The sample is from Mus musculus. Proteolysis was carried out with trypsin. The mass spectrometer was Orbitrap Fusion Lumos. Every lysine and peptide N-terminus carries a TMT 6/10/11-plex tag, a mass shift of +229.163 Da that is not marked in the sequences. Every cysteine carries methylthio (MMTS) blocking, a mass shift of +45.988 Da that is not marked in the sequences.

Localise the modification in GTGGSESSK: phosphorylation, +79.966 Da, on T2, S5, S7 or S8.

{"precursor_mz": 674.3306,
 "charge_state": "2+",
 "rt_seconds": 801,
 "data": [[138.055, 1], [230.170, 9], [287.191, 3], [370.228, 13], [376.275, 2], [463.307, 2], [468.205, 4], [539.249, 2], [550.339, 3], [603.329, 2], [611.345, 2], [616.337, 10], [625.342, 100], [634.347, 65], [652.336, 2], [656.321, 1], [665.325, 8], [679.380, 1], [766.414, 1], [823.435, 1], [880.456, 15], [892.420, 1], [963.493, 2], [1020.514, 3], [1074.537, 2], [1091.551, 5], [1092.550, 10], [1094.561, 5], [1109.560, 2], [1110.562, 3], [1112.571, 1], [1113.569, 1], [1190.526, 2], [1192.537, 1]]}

The modification lies on T2, hence GT[+79.9663]GGSESSK. The assignment to T2 agrees with b2 at 468.205, y6 at 823.435 and y7 at 880.456, while the assignment to S5 does not. Fits T2, not S7: b2 at 468.205, y3 at 550.339 and y7 at 880.456. When tested against b2 at 468.205, y3 at 550.339 and y7 at 880.456, the placement at T2 holds and the placement at S8 does not.

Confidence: 99%
Peak assignments:
* 230.170 = tag ion
* 287.191 = b1
* 370.228 = b2-H3PO4
* 376.275 = y1
* 463.307 = y2
* 468.205 = b2
* 550.339 = y3
* 625.342 = precursor-H3PO4++
* 665.325 = precursor-H2O++
* 679.380 = y4
* 766.414 = y5
* 823.435 = y6
* 880.456 = y7
* 963.493 = y8-H3PO4